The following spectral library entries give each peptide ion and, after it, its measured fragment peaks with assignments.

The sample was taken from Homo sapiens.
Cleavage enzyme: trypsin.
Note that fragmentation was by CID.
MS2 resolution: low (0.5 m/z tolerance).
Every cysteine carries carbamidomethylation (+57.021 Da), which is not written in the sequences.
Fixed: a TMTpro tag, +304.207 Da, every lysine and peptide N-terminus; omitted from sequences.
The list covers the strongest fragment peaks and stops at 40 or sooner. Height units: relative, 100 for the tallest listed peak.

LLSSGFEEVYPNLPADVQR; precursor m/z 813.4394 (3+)
> 451.35	4
> 505.35	26 "y9^2"
> 505.97	14
> 520.04	10 "b7^2"
> 531.49	8 "b2"
> 575.64	5
> 584.49	45 "b8^2"
> 585.38	5
> 587.02	25 "y10^2"
> 587.96	4
> 618.53	5 "b3"
> 624.73	6
> 633.86	56 "b9^2"
> 634.48	49
> 685.47	57 "y6"
> 686.44	19 "y6 iso1"
> 687.33	4
> 706.51	5 "b10-18^2"
> 715.59	52 "b10^2"
> 716.60	6
> 762.58	4 "b5"
> 798.55	5 "y7"
> 877.81	100 "b13^2"
> 878.54	23
> 909.64	5 "b6"
> 913.72	4
> 964.37	4
> 1009.63	75 "y9"
> 1010.66	49 "y9 iso1"
> 1011.71	6
> 1133.09	4
> 1167.72	9 "b8"
> 1168.74	6 "b8 iso1"
> 1172.72	16 "y10"
> 1173.67	13 "y10 iso1"
> 1266.79	13 "b9"
> 1267.79	10 "b9 iso1"
> 1429.91	19 "b10"
> 1430.91	12 "b10 iso1"
> 1431.87	4
Conf.: 99%

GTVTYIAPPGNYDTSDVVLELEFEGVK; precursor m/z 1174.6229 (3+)
> 451.43	29 "y1"
> 452.42	3 "y1 iso1"
> 550.54	6 "y2"
> 607.60	17 "y3"
> 736.62	6 "y4"
> 826.61	7 "b5"
> 883.68	11 "y5"
> 884.75	3
> 939.79	32 "b6"
> 940.74	11 "b6 iso1"
> 1009.97	6
> 1010.81	100 "b7"
> 1011.80	36 "b7 iso1"
> 1012.82	11
> 1078.35	3 "b18^2"
> 1125.27	4
> 1125.93	7
> 1145.73	4
> 1248.09	5
> 1254.98	4 "y8"
> 1256.14	6 "b21^2"
> 1257.18	51
> 1258.03	7
> 1292.36	6 "y21^2"
> 1292.96	8
> 1368.09	3 "y9"
> 1387.95	6
> 1388.96	4
> 1394.40	5
> 1458.88	6
> 1478.41	3
> 1487.40	10
> 1536.94	36
> 1537.80	7
> 1630.16	7
> 1631.12	6
> 1906.21	9
> 1907.25	8
> 1963.26	4
> 1964.22	4
Conf.: 99%